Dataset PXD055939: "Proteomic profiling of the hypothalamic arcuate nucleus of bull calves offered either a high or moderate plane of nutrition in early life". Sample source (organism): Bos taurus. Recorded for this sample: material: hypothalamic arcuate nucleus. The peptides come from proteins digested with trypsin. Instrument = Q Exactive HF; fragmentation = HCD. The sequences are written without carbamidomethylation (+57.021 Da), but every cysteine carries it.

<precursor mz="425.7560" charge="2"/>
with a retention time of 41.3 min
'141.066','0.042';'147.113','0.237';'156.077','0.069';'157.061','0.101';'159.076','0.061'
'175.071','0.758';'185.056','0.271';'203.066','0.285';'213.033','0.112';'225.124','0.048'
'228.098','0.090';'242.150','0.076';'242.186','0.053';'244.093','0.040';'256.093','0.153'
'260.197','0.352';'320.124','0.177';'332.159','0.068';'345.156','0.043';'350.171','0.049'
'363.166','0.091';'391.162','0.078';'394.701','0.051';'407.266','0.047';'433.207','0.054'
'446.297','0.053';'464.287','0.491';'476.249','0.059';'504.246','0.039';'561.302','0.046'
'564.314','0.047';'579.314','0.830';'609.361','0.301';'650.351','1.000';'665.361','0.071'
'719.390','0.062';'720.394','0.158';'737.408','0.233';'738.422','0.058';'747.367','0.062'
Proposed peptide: IQYSVIK 99%
Modified residues: none
Explained intensity: 20%
Backbone bonds with an ion: 4 of 6
Source protein: Palmitoyl-protein thioesterase ABHD10, mitochondrial (ABHD10, Q5E9H9)
Taxon: Bos taurus
Measured neutral mass: 849.497 Da
Order taken from the database: I1-Q2, S4-V5
What each peak is: 260.197: y2 | 609.361: y5 | 147.113: y1 | 720.394: y6-17 | 242.150: b2 | 332.159: int(YSV-18) | 446.297: y4 | 242.186: y2-18 | 350.171: int(YSV) | 225.124: b2-17
Further peaks fit a co-eluting peptide: DSADGFLK (2+, m/z 426.71): 203.066: b2 | 407.266: y3 | 464.287: y4 | 579.314: y5 | 650.351: y6